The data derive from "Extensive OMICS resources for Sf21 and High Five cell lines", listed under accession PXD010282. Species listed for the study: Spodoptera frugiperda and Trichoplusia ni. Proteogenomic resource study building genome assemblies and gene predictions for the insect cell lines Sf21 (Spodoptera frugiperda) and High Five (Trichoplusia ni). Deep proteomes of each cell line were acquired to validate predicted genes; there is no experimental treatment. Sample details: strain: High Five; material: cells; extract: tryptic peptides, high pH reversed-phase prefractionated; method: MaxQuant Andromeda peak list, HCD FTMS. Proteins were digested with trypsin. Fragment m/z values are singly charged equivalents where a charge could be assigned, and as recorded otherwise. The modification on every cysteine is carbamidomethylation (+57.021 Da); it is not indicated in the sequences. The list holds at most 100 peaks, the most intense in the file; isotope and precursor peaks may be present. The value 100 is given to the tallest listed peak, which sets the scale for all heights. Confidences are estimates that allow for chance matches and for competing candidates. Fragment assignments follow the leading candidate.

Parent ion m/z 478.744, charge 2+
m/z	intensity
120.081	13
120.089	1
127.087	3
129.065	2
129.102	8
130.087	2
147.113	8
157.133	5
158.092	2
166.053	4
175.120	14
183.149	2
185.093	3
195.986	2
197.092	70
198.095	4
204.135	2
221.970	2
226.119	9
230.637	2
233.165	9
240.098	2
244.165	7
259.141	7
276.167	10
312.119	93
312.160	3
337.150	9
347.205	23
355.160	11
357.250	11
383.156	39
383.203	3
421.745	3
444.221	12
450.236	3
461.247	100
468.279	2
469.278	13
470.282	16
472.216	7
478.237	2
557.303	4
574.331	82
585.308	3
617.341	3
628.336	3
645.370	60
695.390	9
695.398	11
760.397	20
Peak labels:
- y1-NH3+, 158.092
- y1+, 175.120
- b2+, 197.092
- b2+ M+1, 198.095
- y2-NH3+, 259.141
- y2+, 276.167
- b3+, 312.119
- y3+, 347.205
- a4+, 355.160
- b4+, 383.156
- y4-NH3+, 444.221
- y4+, 461.247
- y5-NH3+, 557.303
- y5+, 574.331
- y6-NH3+, 628.336
- y6+, 645.370
- y7+, 760.397
Proposed sequence: VN(-nh3)DALNATR
Probability correct: 75%
Measured neutral mass: 955.473 Da